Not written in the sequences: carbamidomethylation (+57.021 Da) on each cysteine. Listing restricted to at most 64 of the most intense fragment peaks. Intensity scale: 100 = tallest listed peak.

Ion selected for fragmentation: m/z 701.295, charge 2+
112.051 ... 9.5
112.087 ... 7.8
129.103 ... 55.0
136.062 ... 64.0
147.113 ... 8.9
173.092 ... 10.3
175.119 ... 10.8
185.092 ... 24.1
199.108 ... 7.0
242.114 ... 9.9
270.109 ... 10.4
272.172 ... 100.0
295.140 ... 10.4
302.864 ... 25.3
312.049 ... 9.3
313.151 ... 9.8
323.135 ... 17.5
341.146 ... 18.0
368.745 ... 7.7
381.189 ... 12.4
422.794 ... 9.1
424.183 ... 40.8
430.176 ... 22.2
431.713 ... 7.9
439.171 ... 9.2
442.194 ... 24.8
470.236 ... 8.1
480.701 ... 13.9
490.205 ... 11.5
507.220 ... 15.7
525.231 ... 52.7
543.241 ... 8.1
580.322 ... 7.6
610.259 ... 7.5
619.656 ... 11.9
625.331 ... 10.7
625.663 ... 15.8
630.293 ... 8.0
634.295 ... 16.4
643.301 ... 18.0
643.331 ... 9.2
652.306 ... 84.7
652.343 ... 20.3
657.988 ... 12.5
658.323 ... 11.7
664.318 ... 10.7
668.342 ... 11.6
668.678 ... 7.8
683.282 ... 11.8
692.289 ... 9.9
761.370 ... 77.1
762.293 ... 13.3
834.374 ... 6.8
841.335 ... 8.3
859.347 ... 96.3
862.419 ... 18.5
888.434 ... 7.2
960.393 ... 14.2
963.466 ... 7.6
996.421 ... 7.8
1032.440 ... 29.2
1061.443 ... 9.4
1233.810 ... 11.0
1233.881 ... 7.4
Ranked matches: {"[Gln->pyro-Glu]-QASATTPGHES[Phospho]PR": "almost certain, 99%"}
PTMs: cyclisation to pyroglutamate on the N-terminus and phosphorylation on S11; Monoisotopic mass: 1400.5722 Da; Cleavages seen: 10 of 12; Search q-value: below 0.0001; Protein match: Protein bassoon (BSN, Q9UPA5); Position in protein: 98-110; Precursor neutral mass: 1400.575 Da; Order taken from the database: Q1-A2, G8-H9
Labelled peaks:
- 112.087: imm(R-NH3)
- 173.092: int. AT
- 175.119: y1
- 199.108: int. TP
- 242.114: a3
- 270.109: b3
- 272.172: y2
- 313.151: a4
- 323.135: b4-H2O
- 341.146: b4
- 381.189: y7-H3PO4^2+
- 424.183: b5-H2O
- 430.176: y7^2+
- 431.713: y8-H3PO4^2+
- 439.171: y3
- 442.194: b5
- 470.236: y4-H3PO4
- 480.701: y8^2+
- 525.231: b6-H2O
- 543.241: b6
- 610.259: y11^2+
- 652.306: parent-H3PO4^2+
- 664.318: y6-H3PO4
- 692.289: parent-H2O^2+
- 761.370: y7-H3PO4
- 762.293: y6
- 834.374: b9
- 841.335: y7-H2O
- 859.347: y7
- 862.419: y8-H3PO4
- 960.393: y8
- 963.466: y9-H3PO4
- 1032.440: b11-H3PO4
- 1061.443: y9

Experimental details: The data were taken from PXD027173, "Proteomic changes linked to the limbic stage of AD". In terms of species, the sample is from Homo sapiens. Proteolytic enzyme: trypsin. Instrument = Q Exactive HF; fragmentation = HCD.